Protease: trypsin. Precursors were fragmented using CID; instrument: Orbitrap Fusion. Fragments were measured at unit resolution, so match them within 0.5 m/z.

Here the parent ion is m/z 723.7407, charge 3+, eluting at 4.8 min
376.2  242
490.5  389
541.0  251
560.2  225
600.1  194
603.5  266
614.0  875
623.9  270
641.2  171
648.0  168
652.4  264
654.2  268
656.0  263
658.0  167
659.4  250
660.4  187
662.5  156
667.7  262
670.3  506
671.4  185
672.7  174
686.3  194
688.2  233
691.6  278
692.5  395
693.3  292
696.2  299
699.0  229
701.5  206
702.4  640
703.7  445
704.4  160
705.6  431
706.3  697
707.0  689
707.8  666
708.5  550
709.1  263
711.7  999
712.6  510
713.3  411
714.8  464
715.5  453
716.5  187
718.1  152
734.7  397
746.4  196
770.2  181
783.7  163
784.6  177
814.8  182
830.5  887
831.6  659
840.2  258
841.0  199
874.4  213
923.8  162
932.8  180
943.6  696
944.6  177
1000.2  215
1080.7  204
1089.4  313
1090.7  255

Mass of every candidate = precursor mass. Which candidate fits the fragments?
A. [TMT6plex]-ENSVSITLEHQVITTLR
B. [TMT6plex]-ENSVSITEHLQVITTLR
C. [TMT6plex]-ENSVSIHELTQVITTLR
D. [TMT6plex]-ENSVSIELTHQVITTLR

(B)
Ion types: b and y; matched: 13 for A, 18 for B, 13 for C and 13 for D.

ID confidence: 99%
Interpreted peaks: y4 (490.5); y9²⁺ (541.0); b3 (560.2); y5 (603.5); b9²⁺ (614.0); y11²⁺ (656.0); b4 (659.4); b10²⁺ (670.3); y6 (702.4); b11²⁺ (734.7); b5 (746.4); y7 (830.5); y8 (943.6); y8+i (944.6); y9 (1080.7); b8 (1089.4)